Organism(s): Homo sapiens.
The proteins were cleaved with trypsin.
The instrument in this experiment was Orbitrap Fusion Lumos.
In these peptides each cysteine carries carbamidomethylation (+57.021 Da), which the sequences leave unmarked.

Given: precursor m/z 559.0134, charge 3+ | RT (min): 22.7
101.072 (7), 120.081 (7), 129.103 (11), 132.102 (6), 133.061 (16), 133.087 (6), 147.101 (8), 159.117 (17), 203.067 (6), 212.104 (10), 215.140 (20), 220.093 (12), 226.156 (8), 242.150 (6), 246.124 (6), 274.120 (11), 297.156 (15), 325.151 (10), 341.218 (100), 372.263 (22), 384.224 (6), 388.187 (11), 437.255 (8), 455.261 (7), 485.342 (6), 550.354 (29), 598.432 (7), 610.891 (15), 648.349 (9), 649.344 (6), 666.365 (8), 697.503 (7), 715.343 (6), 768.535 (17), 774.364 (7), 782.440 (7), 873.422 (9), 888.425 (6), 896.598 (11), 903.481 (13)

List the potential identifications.
QGGVLPNIQAVLLPKK
How sure: very strong, 99%

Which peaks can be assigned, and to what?
mz,ion
372.263,y3
768.535,y7
610.891,y11++
129.103,y1-H2O
896.598,y8
325.151,b4-NH3
648.349,b7-H2O
437.255,b5-H2O
666.365,b7
455.261,b5
697.503,y6
598.432,y5
101.072,a1
485.342,y4
649.344,b7-NH3

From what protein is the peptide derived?
Histone H2A type 1-A (H2AC1, Q96QV6), residues 105 to 120; the same sequence is also encoded elsewhere (other genes: 12).

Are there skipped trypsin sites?
1, C-terminal to K15.

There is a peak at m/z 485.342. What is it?
The ion observed at m/z 485.342 is y4. It represents the last 4 residues (LPKK), charge 1+.